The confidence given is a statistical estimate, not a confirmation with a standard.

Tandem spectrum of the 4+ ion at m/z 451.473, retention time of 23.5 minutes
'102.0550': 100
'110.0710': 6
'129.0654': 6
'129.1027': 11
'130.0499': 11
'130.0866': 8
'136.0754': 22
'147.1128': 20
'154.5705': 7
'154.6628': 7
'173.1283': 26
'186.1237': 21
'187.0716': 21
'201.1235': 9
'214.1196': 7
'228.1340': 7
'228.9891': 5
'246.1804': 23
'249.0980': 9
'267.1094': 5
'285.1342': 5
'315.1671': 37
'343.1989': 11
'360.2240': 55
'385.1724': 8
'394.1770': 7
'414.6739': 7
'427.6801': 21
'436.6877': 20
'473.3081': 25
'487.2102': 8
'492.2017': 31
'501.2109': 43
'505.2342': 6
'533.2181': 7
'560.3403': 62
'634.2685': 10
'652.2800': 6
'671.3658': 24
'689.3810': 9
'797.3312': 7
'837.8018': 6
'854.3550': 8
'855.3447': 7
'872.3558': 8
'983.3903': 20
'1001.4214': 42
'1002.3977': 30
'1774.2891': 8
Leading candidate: EHFHTYGEIESINVK
Confidence in the match: 99%
Modified residues: none
Cleavages seen: 10 of 14
Measured neutral mass: 1801.863 Da
Annotated peaks:
  147.1128 y1
  246.1804 y2
  360.2240 y3
  473.3081 y4
  560.3403 y5
  689.3810 y6
  267.1094 b2
  652.2800 b5
  872.3558 b7
  436.6877 b7++
  1001.4214 b8
  501.2109 b8++
  129.1027 y1-H2O
  130.0866 y1-NH3
  343.1989 y3-NH3
  671.3658 y6-H2O
  249.0980 b2-H2O
  533.2181 b4-H2O
  634.2685 b5-H2O
  797.3312 b6-H2O
  854.3550 b7-H2O
  427.6801 b7-H2O++
  983.3903 b8-H2O
  492.2017 b8-H2O++
  102.0550 a1
  173.1283 internal SI-CO
  186.1237 internal NV-CO
  187.0716 internal GE
  201.1235 internal SI
  214.1196 internal NV
  228.1340 internal IN
  285.1342 internal HF
  315.1671 internal SIN
  110.0710 imm. H
  136.0754 imm. Y

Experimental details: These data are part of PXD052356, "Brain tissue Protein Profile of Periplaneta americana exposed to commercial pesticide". The sample material stems from Periplaneta americana. Experimental condition: material: brain tissue; treatment: commercial pesticide (Laxman Rekha). enzyme=trypsin. Spectra were acquired by HCD fragmentation; the instrument was Q Exactive.